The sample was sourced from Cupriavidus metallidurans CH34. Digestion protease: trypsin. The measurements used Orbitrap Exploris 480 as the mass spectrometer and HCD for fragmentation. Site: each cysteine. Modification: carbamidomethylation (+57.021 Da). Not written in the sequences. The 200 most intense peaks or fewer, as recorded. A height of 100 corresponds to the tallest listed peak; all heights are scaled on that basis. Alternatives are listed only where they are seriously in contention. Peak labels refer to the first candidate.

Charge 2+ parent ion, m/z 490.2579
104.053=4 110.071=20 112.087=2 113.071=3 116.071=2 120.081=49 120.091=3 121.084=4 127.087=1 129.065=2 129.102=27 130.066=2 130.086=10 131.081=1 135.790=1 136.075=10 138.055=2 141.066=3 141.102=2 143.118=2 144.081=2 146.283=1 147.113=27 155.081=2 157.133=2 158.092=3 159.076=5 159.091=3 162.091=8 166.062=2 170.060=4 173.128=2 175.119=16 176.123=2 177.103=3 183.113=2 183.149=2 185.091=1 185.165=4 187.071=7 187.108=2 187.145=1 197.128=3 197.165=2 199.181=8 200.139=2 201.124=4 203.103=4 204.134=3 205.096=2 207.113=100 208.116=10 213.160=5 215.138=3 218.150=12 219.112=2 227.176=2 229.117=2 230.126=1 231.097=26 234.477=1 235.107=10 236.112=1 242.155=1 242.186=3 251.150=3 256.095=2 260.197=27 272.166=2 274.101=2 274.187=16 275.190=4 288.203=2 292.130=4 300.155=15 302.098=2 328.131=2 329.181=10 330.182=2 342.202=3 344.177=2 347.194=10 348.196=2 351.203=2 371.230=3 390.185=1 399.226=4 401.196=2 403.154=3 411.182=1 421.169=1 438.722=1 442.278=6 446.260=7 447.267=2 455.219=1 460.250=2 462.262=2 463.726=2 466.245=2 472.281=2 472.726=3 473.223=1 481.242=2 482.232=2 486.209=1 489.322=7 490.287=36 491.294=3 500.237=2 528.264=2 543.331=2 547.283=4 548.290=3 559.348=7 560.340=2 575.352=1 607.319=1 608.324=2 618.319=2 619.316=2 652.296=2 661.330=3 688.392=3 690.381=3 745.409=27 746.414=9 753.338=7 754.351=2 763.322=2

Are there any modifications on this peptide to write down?
No modifications to list.

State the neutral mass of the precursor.
Result 978.501 Da; calc: (m/z − 1.00728) × 2.

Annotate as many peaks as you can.
147.11 -> y1 +K, 218.15 -> y2 +A, 347.19 -> y3 +E, 446.26 -> y4 +V, 559.35 -> y5 +L, 688.39 -> y6 +E, 745.41 -> y7 +G, 235.11 -> b2 +SF, 292.13 -> b3 +G, 421.17 -> b4 +E, 129.10 -> y1-H2O, 130.09 -> y1-NH3, 200.14 -> y2-H2O, 201.12 -> y2-NH3, 329.18 -> y3-H2O, 207.11 -> a2, 159.08 -> internal GE-CO, 177.10 -> internal FG-CO, 185.17 -> internal LV-CO, 187.07 -> internal GE, 205.10 -> internal FG, 213.16 -> internal LV, 229.12 -> internal VE, 300.16 -> internal GEL, 342.20 -> internal ELV, 399.23 -> internal GELV, 120.08 -> F immonium, 121.08 -> F immonium isotope, 208.12 -> a2 isotope, 236.11 -> b2 isotope, 330.18 -> y3-H2O isotope, 348.20 -> y3 isotope, 447.27 -> y4 isotope, 746.41 -> y7 isotope

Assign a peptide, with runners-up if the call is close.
{"SFGELVEAK": "very high"}
Probable co-eluting peptide: KVLSFGTDASADVR/3 at m/z 489.26, with 175.12 -> y1, 274.19 -> y2, 460.25 -> y4, 547.28 -> y5, 575.35 -> b5, 618.32 -> y6